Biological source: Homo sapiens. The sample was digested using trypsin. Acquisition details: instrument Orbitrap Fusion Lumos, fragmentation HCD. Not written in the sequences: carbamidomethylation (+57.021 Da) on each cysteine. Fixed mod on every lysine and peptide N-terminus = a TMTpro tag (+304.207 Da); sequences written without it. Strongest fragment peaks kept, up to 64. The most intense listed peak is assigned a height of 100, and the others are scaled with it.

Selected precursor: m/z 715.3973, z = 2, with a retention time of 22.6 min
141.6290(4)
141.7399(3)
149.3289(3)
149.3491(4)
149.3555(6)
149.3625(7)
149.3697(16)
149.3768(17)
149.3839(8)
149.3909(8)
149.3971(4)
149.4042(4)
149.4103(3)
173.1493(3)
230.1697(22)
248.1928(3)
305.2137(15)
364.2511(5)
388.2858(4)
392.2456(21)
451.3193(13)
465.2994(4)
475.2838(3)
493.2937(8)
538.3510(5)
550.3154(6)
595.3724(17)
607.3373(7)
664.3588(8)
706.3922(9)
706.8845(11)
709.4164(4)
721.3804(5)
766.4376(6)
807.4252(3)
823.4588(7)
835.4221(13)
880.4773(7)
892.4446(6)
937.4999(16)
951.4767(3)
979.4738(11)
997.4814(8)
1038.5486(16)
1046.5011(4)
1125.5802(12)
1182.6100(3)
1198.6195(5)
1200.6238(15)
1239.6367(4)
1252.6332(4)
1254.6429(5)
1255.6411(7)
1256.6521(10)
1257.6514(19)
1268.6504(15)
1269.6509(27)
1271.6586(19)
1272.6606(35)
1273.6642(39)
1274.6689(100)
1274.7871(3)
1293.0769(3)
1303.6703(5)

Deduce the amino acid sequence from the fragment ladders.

The precursor ion (m/z 715.3973, charge 2+) has a neutral mass of 1428.780 Da.

y ladder, read from the C-terminal end, beginning with water plus a proton (19.018):
y1 451.3193: +432.3015 = K(+304.21)
y2 538.3510: +87.0317 = S
y3 595.3724: +57.0214 = G
y4 709.4164: +114.0440 = N
y5 766.4376: +57.0212 = G
y6 823.4588: +57.0212 = G
y7 880.4773: +57.0185 = G
y8 937.4999: +57.0226 = G
y9 1038.5486: +101.0487 = T
Step from the last y ion to MH+: 391.24 = S with the terminal +304.21

b ions read from the N-terminal end; the starting point is a proton (1.007):
b1 392.2456: +391.2383 = S with the terminal +304.21
b2 493.2937: +101.0481 = T
b3 550.3154: +57.0217 = G
b4 607.3373: +57.0219 = G
b5 664.3588: +57.0215 = G
b6 721.3804: +57.0216 = G
b7 835.4221: +114.0417 = N
b8 892.4446: +57.0225 = G
b9 979.4738: +87.0292 = S
MH+ less water exceeds the last b ion by 432.30, corresponding to K(+304.21)

STGGGGNGSK is the matched peptide, and its calculated mass is 1428.782 Da.

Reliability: 99%
Peak annotations:
305.21	whole tag
364.25	a1
392.25	b1
451.32	y1
465.30	a2
475.28	b2-H2O
493.29	b2
538.35	y2
550.32	b3
595.37	y3
607.34	b4
664.36	b5
706.39	parent-H2O(2+)
706.88	parent-NH3(2+)
709.42	y4
721.38	b6
766.44	y5
807.43	a7
823.46	y6
835.42	b7
880.48	y7
892.44	b8
937.50	y8
951.48	a9
979.47	b9
1038.55	y9